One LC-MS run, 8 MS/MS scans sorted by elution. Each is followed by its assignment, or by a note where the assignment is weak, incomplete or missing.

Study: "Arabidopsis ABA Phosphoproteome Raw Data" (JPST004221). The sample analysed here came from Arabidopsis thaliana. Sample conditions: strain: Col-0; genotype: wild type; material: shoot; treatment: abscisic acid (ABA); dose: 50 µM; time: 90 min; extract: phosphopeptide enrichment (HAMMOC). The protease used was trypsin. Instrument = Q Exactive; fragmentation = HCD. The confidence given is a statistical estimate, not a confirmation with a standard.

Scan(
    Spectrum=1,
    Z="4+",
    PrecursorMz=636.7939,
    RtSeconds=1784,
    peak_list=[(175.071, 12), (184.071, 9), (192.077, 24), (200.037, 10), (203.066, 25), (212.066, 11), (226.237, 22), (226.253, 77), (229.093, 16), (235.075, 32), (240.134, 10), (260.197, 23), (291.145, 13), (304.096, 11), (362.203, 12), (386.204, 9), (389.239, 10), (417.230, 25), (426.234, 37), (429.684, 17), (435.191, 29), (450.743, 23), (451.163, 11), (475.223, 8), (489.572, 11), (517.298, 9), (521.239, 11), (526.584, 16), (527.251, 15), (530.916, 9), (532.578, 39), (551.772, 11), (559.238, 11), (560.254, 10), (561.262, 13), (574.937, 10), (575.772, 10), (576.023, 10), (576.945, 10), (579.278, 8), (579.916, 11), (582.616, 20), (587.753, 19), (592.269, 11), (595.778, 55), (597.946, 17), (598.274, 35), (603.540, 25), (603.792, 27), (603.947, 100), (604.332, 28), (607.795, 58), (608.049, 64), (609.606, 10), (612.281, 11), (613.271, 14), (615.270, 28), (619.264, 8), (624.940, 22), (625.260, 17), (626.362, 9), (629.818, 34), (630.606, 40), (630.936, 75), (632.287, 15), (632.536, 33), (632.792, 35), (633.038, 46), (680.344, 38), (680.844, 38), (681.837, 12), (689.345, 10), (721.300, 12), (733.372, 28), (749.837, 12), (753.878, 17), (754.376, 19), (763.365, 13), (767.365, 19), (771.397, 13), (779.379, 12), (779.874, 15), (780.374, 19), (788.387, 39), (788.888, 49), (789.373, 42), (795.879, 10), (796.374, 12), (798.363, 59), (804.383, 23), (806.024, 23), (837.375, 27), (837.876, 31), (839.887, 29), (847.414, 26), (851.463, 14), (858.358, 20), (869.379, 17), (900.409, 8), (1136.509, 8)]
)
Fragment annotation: 362.203: y3; 721.300: y6; 858.358: y7; 429.684: y7^2+; 749.837: y13^2+; 798.363: y14^2+; 532.578: y14^3+; 806.024: y21^3+; 475.223: b8^2+; 839.887: y15-98^2+; 851.463: b8-98; 426.234: b8-98^2+; 632.287: p-18^4+; 632.536: p-17^4+; 632.792: p-17^4+ isotope; 633.038: p-17^4+ 2nd isotope
Sequence: KPTEKPST[Phospho]PPSEEVVHDEDSQK [tentative]; or KPT[Phospho]EKPSTPPSEEVVHDEDSQK [speculative]; or KPTEKPS[Phospho]TPPSEEVVHDEDSQK [speculative]
The peaks do not settle the modification site.

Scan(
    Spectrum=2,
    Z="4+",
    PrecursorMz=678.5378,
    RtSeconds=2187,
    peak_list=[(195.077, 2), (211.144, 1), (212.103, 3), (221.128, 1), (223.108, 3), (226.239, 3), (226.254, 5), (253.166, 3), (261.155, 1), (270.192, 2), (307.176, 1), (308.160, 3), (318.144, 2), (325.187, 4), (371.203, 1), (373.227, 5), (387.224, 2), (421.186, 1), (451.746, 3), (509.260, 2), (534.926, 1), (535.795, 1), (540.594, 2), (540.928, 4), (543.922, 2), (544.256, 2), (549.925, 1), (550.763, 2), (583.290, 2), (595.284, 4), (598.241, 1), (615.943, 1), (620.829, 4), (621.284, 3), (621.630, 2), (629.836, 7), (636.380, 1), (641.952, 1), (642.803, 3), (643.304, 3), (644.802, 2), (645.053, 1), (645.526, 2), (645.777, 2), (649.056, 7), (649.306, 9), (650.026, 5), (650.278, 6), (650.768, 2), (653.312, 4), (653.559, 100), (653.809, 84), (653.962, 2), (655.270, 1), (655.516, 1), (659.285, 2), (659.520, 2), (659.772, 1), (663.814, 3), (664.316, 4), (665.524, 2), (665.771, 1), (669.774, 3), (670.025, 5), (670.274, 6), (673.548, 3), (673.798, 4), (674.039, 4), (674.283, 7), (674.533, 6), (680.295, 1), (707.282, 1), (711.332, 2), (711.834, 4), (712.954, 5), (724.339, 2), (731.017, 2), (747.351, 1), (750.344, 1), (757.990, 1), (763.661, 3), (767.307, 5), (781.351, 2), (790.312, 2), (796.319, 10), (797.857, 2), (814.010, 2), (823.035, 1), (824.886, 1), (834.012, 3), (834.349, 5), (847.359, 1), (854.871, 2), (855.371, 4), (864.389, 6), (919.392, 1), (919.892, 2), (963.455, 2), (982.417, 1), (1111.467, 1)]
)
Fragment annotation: 371.203: y3; 724.339: y6; 982.417: y8; 1111.467: y9; 598.241: y15^3+; 712.954: y18^3+; 767.307: y19^3+; 796.319: y20^3+; 834.012: y21^3+; 650.026: y22^4+; 212.103: b2; 325.187: b3; 195.077: b2-17; 307.176: b3-18; 308.160: b3-17; 659.285: b12-17^2+; 674.039: p-18^4+; 674.283: p-17^4+; 650.278: y22^4+ isotope; 674.533: p-17^4+ isotope; 834.349: y21^3+ isotope
Sequence: NPLSYDTQGRDSS[Phospho]VEEESEHSHK [speculative]; or NPLSYDTQGRDS[Phospho]SVEEESEHSHK [speculative]; or NPLS[Phospho]YDTQGRDSSVEEESEHSHK [speculative]; or NPLSY[Phospho]DTQGRDSSVEEESEHSHK [speculative]
The peaks do not settle the modification site.

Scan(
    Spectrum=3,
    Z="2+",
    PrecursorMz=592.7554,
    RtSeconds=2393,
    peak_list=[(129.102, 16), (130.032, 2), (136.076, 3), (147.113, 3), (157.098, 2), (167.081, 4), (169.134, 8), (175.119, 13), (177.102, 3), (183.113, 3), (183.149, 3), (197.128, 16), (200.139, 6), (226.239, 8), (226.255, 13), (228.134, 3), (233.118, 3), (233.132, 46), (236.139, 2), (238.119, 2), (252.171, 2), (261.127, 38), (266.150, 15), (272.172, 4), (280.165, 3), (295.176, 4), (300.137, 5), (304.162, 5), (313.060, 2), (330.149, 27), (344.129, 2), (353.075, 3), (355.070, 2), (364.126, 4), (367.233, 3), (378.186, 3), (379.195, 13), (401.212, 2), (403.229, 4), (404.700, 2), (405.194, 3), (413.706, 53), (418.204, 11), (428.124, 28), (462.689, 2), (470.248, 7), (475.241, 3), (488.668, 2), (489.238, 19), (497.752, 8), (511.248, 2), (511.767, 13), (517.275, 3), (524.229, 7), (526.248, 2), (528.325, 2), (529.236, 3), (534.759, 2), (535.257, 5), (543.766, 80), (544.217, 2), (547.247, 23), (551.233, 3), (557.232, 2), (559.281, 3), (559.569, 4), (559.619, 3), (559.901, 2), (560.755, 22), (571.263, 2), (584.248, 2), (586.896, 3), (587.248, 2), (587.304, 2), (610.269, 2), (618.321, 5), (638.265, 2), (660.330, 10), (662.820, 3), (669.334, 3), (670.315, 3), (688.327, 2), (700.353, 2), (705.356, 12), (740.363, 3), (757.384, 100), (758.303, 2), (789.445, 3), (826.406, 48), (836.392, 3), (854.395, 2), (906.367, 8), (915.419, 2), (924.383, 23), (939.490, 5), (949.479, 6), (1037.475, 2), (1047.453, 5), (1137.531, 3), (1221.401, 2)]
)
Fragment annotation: 175.119: y1; 304.162: y2; 418.204: y3; 547.247: y4; 660.330: y5; 757.384: y6; 379.195: y6^2+; 924.383: y7; 1037.475: y8; 261.127: b2; 428.124: b3; 638.265: b5; 529.236: y4-18; 740.363: y6-17; 826.406: y7-98; 906.367: y7-18; 413.706: y7-98^2+; 939.490: y8-98; 470.248: y8-98^2+; 197.128: b2-64; 330.149: b3-98; 364.126: b3-64; 669.334: b6-98; 233.132: a2; 610.269: a5; 543.766: p-98^2+; 560.755: p-64^2+
Sequence: M[Oxidation]LS[Phospho]PIENER [firm]
Elemental formula: C45H78N13O20PS | Order taken from the database: none

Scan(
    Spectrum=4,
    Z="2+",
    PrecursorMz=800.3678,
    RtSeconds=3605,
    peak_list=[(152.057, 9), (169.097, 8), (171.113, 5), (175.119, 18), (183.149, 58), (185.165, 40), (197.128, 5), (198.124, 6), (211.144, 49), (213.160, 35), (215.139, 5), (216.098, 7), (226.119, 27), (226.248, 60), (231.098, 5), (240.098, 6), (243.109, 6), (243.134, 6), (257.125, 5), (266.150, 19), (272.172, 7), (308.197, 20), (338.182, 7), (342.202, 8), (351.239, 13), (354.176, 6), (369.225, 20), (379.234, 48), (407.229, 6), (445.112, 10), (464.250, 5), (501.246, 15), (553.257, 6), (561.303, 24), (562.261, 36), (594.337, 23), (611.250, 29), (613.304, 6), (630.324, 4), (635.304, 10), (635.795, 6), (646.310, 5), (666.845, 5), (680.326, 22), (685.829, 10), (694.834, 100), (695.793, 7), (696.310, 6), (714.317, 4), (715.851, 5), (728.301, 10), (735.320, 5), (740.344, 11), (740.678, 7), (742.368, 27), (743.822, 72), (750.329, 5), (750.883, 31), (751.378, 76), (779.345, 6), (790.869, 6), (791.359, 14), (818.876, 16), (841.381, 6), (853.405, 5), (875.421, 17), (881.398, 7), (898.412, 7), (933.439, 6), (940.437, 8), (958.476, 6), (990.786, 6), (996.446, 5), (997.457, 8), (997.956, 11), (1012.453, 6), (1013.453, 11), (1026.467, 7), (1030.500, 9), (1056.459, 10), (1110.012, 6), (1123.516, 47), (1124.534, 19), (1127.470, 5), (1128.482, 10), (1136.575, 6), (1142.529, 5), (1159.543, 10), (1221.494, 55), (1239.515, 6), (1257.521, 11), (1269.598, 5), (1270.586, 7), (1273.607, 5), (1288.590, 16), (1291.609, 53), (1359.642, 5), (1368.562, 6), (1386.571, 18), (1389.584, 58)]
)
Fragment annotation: 338.182: y2; 501.246: y3; 1221.494: y10; 611.250: y10^2+; 1389.584: y12; 743.822: y13^2+; 211.144: b2; 308.197: b3; 379.234: b4; 714.317: y6-98; 1026.467: y9-98; 1123.516: y10-98; 562.261: y10-98^2+; 1291.609: y12-98; 646.310: y12-98^2+; 694.834: y13-98^2+; 183.149: a2; 351.239: a4; 751.378: p-98^2+; 791.359: p-18^2+; 169.097: PA internal; 198.124: PQ-28 internal; 216.098: QS internal; 226.119: PQ internal; 266.150: PPA internal
Sequence: LPPAPPQSGSS[Phospho]YRY [tentative]; or LPPAPPQSGS[Phospho]SYRY [tentative]; or LPPAPPQS[Phospho]GSSYRY [speculative]
The peaks do not settle the modification site.

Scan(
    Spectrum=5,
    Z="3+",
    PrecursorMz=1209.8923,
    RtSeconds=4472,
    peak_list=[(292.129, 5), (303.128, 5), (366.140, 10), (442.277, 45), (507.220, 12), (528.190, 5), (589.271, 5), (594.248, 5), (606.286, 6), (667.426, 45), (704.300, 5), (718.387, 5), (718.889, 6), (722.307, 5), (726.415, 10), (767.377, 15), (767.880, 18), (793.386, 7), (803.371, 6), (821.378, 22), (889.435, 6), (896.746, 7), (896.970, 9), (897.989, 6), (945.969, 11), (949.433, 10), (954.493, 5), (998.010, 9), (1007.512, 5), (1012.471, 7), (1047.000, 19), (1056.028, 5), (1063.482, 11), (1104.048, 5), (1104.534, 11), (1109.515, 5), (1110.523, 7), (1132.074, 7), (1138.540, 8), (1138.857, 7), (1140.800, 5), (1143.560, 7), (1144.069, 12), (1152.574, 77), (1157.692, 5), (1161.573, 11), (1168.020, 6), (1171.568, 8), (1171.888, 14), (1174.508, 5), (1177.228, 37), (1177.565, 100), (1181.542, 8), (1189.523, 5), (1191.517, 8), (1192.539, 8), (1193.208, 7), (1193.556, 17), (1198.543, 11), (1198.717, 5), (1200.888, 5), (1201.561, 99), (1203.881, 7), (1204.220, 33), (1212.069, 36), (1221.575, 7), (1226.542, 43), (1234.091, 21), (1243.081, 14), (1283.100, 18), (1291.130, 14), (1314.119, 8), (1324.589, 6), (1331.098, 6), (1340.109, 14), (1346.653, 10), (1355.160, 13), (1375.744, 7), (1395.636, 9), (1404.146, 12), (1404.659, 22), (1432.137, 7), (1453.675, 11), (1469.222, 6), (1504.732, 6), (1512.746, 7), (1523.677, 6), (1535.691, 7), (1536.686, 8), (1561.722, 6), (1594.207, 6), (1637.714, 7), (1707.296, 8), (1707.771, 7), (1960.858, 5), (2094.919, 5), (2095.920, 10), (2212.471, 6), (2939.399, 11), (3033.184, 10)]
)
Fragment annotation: 442.277: y4; 667.426: y6; 767.377: y14^2+; 945.969: y17^2+; 1047.000: y19^2+; 1201.561: y22^2+; 1283.100: y23^2+; 1340.109: y24^2+; 1404.146: y25^2+; 1453.675: y26^2+; 303.128: b3; 507.220: b5; 594.248: b6; 722.307: b7; 821.378: b8; 949.433: b9; 1063.482: b10; 1226.542: b11; 1535.691: b14; 2094.919: b19; 718.387: y14-98^2+; 896.970: y17-98^2+; 954.493: y18-98^2+; 998.010: y19-98^2+; 1104.048: y21-98^2+; 1152.574: y22-98^2+; 1192.539: y22-18^2+; 1234.091: y23-98^2+; 1291.130: y24-98^2+; 1331.098: y24-18^2+; 1355.160: y25-98^2+; 1395.636: y25-17^2+; 704.300: b7-18; 803.371: b8-18; 1432.137: b27-98^2+; 793.386: a8; 1198.543: a11; 1177.228: p-98^3+; 1203.881: p-18^3+; 1204.220: p-17^3+; 292.129: SGF internal; 718.889: y14-98^2+ isotope; 767.880: y14^2+ isotope; 1177.565: p-98^3+ isotope; 1404.659: y25^2+ isotope; 1536.686: b14 isotope; 2095.920: b19 isotope
Sequence: SQSGFSQVQNYPPDSDNSRPPGFETAS[Phospho]PKPGIR [fair]; or SQSGFSQVQNYPPDSDNSRPPGFET[Phospho]ASPKPGIR [speculative]
The peaks do not settle the modification site.

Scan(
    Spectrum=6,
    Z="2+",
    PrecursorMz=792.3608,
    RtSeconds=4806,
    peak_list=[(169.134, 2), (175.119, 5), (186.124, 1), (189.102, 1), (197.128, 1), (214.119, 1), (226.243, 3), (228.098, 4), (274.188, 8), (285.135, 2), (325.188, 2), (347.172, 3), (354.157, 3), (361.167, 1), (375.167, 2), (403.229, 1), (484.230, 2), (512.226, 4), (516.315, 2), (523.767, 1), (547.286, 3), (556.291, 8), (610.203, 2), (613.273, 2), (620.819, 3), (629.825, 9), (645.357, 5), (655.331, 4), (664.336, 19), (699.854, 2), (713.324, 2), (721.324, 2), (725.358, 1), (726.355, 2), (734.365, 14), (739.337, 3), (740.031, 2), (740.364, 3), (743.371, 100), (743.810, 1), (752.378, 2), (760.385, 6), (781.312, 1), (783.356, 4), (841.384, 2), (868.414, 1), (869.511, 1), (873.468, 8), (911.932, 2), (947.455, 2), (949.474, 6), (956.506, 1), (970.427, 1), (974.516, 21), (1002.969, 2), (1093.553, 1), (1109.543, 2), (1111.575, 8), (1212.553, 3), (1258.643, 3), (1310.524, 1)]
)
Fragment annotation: 175.119: y1; 274.188: y2; 403.229: y3; 516.315: y4; 645.357: y5; 760.385: y6; 873.468: y7; 974.516: y8; 1111.575: y9; 556.291: y9^2+; 1258.643: y10; 629.825: y10^2+; 713.324: y11^2+; 610.203: b5; 1310.524: b11; 956.506: y8-18; 547.286: y9-18^2+; 620.819: y10-18^2+; 664.336: y11-98^2+; 699.854: y12-98^2+; 228.098: b3-98; 375.167: b4-98; 512.226: b5-98; 613.273: b6-98; 726.355: b7-98; 841.384: b8-98; 970.427: b9-98; 1212.553: b11-98; 743.371: p-98^2+; 783.356: p-18^2+; 285.135: FH internal
Sequence: SAS[Phospho]FHTLDELEVR [firm]
Elemental formula: C65H103N18O26P | Order taken from the database: S1-A2

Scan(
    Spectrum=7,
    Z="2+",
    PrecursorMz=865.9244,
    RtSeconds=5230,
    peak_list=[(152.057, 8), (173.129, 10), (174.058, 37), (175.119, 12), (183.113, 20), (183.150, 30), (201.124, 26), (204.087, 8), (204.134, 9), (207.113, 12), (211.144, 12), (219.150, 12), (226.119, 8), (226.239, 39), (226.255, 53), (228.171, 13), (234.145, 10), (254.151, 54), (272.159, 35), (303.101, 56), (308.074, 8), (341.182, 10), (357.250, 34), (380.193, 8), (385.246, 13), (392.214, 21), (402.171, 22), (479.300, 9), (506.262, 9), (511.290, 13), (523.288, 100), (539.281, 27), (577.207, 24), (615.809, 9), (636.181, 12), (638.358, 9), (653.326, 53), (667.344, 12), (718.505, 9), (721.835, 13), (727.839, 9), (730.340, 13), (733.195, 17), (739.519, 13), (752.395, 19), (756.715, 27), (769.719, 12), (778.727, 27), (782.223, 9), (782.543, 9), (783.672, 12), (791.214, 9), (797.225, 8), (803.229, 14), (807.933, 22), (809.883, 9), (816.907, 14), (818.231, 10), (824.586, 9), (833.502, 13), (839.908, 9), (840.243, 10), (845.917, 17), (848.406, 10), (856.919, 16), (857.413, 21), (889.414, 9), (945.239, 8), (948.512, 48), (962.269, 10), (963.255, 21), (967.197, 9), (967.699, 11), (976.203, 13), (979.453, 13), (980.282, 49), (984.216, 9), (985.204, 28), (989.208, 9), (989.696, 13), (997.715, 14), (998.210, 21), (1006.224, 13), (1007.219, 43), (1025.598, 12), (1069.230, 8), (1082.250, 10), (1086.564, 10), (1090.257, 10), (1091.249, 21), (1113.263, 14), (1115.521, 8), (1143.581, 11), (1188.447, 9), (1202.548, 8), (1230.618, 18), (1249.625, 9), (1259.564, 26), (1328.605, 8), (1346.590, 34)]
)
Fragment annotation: 234.145: y2; 392.214: y4; 539.281: y5; 653.326: y6; 752.395: y7; 948.512: y9; 1115.521: y10; 1202.548: y11; 1259.564: y12; 1346.590: y13; 730.340: y14^2+; 201.124: b2; 272.159: b3; 385.246: b4; 979.453: b10; 1328.605: y13-18; 721.835: y14-17^2+; 183.113: b2-18; 254.151: b3-18; 511.290: b6-18; 173.129: a2; 357.250: a4; 856.919: p-18^2+; 857.413: p-17^2+
Sequence: LSALSGSS[Phospho]PVVNFGTSK [good]
Elemental formula: C72H120N19O28P | Order taken from the database: L1-S2, P9-V10, G14-T15, S16-K17

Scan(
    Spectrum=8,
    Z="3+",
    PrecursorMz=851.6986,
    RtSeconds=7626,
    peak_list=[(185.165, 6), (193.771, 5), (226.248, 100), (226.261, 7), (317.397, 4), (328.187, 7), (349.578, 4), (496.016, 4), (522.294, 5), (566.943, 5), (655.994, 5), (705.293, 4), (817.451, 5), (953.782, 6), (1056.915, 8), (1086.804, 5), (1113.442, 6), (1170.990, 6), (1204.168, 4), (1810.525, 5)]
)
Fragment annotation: 1056.915: y17^2+; 1113.442: y18^2+; 1170.990: y19^2+; 328.187: b3; 185.165: a2
Sequence: VIDLGSSC[Carbamidomethyl]FETDHLC[Carbamidomethyl]SYVQS[Phospho]R [speculative]; or VIDLGSSC[Carbamidomethyl]FETDHLC[Carbamidomethyl]S[Phospho]YVQSR [speculative]; or VIDLGSS[Phospho]C[Carbamidomethyl]FETDHLC[Carbamidomethyl]SYVQSR [speculative]; or VIDLGS[Phospho]SC[Carbamidomethyl]FETDHLC[Carbamidomethyl]SYVQSR [speculative]
The peaks do not settle the modification site.